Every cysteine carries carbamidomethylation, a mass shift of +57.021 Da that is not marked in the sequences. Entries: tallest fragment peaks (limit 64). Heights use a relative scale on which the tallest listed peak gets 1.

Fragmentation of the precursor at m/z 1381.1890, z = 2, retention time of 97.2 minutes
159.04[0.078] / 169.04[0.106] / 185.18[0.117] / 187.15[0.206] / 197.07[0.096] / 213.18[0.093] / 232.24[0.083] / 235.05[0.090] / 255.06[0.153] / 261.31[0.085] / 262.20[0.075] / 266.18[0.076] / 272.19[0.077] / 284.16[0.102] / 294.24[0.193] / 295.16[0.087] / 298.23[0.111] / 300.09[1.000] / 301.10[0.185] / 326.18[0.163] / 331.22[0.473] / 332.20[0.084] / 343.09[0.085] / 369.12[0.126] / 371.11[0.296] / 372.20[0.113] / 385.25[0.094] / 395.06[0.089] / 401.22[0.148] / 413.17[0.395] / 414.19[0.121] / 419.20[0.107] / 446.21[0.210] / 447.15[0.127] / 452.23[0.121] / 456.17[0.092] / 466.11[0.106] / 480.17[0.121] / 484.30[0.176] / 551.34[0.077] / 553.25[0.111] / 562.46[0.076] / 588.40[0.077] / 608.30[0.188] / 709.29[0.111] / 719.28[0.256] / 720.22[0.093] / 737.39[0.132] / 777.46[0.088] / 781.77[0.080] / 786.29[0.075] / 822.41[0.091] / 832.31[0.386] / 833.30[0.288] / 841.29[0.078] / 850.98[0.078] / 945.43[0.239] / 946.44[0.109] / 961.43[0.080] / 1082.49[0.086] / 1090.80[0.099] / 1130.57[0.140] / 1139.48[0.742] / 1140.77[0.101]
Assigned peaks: 331.22 y3, 446.21 y4, 719.28 y7, 832.31 y8, 1082.49 y10, 1139.48 y21++, 187.15 b2, 300.09 b3, 413.17 b4, 484.30 b5, 777.46 b8, 169.04 b2-H2O, 272.19 a3, 385.25 a4, 456.17 a5, 553.25 a6, 945.43 y9 or b9-H2O, 414.19 b4 isotope, 720.22 y7 isotope
Likeliest peptide: DALLAPPVWQ[Deamidated]EGGSWAHILGTDDVGR
Posterior probability: 40%

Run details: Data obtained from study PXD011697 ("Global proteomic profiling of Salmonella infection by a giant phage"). Source organism: Salmonella phage SPN3US. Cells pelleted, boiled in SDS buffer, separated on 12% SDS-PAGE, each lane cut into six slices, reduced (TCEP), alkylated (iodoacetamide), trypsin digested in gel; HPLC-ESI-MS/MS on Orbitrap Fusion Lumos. Experimental condition: material: cells; medium: M9CA medium with glucose. Enzyme: trypsin. The instrument in this experiment was Orbitrap Fusion Lumos. Fragment masses are of low resolution, good to about 0.5 m/z.